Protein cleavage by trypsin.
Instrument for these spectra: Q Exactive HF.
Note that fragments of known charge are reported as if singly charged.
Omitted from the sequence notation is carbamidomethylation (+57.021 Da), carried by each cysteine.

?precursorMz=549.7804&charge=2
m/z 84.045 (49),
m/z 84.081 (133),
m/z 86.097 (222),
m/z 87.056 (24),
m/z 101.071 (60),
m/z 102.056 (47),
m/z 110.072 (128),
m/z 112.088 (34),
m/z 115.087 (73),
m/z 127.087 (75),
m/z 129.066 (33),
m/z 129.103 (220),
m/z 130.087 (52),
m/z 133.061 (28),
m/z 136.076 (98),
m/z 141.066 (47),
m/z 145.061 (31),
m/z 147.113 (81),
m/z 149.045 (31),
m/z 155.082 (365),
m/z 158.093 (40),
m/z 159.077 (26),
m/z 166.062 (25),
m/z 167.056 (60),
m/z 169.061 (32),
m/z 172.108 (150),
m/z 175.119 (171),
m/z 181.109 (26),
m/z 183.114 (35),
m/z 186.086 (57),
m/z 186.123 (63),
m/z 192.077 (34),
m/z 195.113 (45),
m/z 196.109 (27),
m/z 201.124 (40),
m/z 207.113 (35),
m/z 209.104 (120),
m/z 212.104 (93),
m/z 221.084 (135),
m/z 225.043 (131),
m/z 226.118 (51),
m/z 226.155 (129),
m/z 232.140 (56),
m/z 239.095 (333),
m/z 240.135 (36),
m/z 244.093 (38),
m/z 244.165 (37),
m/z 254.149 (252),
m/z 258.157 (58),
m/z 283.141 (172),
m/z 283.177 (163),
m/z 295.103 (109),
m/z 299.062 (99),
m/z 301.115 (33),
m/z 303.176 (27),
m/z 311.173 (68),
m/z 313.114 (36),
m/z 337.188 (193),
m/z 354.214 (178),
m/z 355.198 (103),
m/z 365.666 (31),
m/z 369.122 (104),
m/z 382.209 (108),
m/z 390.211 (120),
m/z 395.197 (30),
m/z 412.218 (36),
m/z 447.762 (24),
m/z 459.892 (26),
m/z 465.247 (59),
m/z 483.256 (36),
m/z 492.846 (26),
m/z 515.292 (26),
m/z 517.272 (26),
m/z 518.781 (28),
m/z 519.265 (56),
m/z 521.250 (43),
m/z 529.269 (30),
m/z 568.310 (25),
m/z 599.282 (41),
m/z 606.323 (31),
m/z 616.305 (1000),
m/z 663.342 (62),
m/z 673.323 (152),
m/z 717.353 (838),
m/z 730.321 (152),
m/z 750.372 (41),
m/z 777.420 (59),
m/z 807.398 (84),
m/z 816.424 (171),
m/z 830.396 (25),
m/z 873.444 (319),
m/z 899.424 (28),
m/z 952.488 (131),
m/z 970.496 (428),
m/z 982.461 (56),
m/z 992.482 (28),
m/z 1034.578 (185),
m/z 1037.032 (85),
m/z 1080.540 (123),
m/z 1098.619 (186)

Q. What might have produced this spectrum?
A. AGPGVTPESQR (99%)

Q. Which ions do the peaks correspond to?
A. [(84.05, "E-H2O immonium"), (101.07, "a2"), (102.06, "E immonium"), (112.09, "R-NH3 immonium"), (129.07, "b2"), (158.09, "y1-NH3"), (175.12, "y1"), (212.10, "int GPG"), (226.12, "b3"), (254.15, "int PGV"), (283.14, "b4"), (303.18, "y2"), (311.17, "int GPGV"), (354.21, "a5"), (355.20, "int PGVT"), (382.21, "b5"), (390.21, "y3"), (465.25, "b6-H2O"), (483.26, "b6"), (599.28, "y5-NH3"), (616.31, "y5"), (717.35, "y6"), (816.42, "y7"), (873.44, "y8"), (952.49, "y9-H2O"), (970.50, "y9")]

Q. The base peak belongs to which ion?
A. The peak at m/z 616.305 is assigned to y5, which represents the last 5 residues (PESQR), charge 1+.